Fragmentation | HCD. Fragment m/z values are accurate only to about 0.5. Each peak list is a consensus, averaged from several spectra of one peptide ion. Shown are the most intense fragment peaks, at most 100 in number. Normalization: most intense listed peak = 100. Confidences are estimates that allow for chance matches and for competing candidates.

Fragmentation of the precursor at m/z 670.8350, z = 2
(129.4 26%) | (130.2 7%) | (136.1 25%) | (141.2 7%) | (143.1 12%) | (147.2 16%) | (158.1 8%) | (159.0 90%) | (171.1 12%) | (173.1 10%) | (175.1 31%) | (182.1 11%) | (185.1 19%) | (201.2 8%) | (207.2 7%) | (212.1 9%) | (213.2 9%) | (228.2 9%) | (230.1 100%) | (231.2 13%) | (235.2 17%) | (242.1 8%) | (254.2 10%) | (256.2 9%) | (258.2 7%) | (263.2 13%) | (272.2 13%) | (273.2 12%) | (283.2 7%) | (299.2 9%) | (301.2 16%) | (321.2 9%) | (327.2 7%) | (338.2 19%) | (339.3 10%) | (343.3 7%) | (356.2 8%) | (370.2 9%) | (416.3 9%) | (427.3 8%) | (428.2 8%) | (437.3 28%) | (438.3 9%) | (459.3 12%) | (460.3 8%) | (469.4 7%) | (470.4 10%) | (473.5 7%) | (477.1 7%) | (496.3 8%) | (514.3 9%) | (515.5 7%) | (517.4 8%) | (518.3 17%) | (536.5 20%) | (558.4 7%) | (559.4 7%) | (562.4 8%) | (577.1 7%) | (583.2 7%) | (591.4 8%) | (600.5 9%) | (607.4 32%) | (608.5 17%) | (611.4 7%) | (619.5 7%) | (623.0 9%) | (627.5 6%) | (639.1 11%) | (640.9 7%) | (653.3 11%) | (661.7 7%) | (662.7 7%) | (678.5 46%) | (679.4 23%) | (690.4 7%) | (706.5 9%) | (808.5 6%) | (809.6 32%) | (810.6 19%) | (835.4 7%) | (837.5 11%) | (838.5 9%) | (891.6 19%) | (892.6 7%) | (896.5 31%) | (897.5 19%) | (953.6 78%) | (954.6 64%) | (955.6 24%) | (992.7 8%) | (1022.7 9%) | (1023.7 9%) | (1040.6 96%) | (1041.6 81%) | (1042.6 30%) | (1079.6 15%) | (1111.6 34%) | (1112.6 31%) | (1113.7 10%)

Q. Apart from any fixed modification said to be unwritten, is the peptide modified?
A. Nope.

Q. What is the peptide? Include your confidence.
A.
1. TGAASGSMAAVVYR | near certain, 99%

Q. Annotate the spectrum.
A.
mz,ion
136.1,immonium Y
141.2,b_2-H2O
158.1,y_1-NH3
159.0,b_2
175.1,y_1
212.1,b_3-H2O
230.1,b_3
283.2,b_4-H2O
301.2,b_4
321.2,y_2-NH3
338.2,y_2
370.2,b_5-H2O
427.3,b_6-H2O
437.3,y_3
438.3,y_3 isotope
514.3,b_7-H2O
518.3,y_4-H2O
536.5,y_4
607.4,y_5
678.5,y_6
679.4,y_6 isotope
809.6,y_7
810.6,y_7 isotope
896.5,y_8
897.5,y_8 isotope
953.6,y_9
1040.6,y_10
1111.6,y_11